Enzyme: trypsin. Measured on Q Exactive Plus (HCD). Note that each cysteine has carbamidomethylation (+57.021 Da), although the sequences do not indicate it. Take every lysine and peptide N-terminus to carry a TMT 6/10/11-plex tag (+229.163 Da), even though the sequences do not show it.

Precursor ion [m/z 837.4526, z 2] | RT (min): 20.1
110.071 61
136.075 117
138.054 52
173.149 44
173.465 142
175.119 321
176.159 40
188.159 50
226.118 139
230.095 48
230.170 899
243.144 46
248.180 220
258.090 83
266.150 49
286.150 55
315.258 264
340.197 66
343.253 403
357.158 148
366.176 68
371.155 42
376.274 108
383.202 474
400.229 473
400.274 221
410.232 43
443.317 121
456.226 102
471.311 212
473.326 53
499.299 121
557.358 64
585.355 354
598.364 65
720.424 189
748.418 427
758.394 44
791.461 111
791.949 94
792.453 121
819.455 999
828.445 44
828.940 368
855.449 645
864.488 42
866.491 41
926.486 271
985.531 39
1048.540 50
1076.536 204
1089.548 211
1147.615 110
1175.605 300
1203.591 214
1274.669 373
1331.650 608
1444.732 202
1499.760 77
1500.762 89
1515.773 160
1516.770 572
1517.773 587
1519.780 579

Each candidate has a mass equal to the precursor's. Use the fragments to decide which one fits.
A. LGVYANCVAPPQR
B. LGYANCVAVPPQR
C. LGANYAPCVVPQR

It is C, LGANYAPCVVPQR. For the b and y ions, the match counts are 7 for A, 9 for B and 19 for C.

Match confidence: secure, 99%
Annotated peaks:
Imm-Y: 136.075
y1: 175.119
int(PQ): 226.118
int(PC-CO): 230.095
whole tag: 230.170
int(PC): 258.090
y2-NH3: 286.150
a1: 315.258
b1: 343.253
int(PCV): 357.158
y3-NH3: 383.202
y3: 400.229
b2: 400.274
a3: 443.317
int(PCVV): 456.226
b3: 471.311
y4: 499.299
a4: 557.358
b4: 585.355
y5: 598.364
a5: 720.424
b5: 748.418
y6: 758.394
a6: 791.461
b6: 819.455
precursor-H2O^2: 828.445
precursor-NH3^2: 828.940
y7: 855.449
y8: 926.486
a8: 1048.540
b8: 1076.536
y9: 1089.548
a9: 1147.615
b9: 1175.605
y10: 1203.591
b10: 1274.669
y12: 1331.650